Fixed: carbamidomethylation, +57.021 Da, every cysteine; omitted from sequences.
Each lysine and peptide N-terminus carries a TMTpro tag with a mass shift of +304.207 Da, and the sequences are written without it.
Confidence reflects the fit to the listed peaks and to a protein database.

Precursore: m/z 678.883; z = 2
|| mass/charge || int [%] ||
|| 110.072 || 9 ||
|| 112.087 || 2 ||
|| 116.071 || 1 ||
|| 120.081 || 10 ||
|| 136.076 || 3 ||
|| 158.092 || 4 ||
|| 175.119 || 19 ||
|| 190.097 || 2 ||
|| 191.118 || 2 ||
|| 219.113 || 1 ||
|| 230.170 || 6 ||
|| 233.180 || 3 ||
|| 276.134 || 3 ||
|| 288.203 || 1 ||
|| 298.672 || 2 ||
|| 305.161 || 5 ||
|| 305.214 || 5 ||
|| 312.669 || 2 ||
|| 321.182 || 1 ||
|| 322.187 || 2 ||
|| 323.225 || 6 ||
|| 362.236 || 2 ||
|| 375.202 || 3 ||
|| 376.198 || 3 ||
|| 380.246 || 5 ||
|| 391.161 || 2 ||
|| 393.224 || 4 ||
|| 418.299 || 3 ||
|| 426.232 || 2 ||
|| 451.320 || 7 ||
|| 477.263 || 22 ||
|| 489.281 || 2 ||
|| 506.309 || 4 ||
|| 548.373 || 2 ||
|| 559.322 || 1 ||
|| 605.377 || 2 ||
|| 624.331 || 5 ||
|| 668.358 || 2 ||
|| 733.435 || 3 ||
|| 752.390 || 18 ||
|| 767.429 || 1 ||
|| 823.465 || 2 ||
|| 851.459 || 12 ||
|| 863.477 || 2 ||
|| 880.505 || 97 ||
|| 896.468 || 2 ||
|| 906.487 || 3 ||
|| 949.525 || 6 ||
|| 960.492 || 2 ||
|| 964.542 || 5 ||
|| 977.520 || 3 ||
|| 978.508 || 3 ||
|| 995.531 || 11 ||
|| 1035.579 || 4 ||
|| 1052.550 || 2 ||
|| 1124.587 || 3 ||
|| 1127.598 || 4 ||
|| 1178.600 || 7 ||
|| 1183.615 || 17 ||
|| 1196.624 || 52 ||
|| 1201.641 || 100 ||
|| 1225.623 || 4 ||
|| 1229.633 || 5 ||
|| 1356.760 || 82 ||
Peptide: GN(+0.98)FQVLAFR 0.99
Chemical formula: C57[13C]7H98N14[15N]2O16 | Intensity explained: 55% | Bond coverage: 8 of 8 | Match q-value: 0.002 | Protein match: Phosphatidylethanolamine-binding protein 1 (PEBP1, A0A9F2RBR8) | Location: 102-110 | Neutral mass: 1355.751 Da | Residues whose order the peaks leave open: none
Fragment annotation: 175.119 (y1); 322.187 (y2); 393.224 (y3); 506.309 (y4); 605.377 (y5); 733.435 (y6); 880.505 (y7); 995.531 (y8); 362.236 (b1); 477.263 (b2); 624.331 (b3); 752.390 (b4); 851.459 (b5); 964.542 (b6); 1035.579 (b7); 158.092 (y1-NH3); 305.161 (y2-NH3); 376.198 (y3-NH3); 489.281 (y4-NH3); 863.477 (y7-NH3); 978.508 (y8-NH3); 823.465 (a5); 1356.760 (p); 375.202 (internal FQV); 391.161 (internal N(+0.98)FQ); 112.087 (immonium R-NH3); 120.081 (immonium F); 305.214 (intact tag)

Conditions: The origin of the sample is Python bivittatus. Experimental condition: material: heart ventricle tissue; mixed: pooled feeding timepoints (TMT multiplex). The sample was digested using trypsin. Source instrument: Q Exactive HF-X. Charge deconvolution was applied to those fragments whose charge was readable.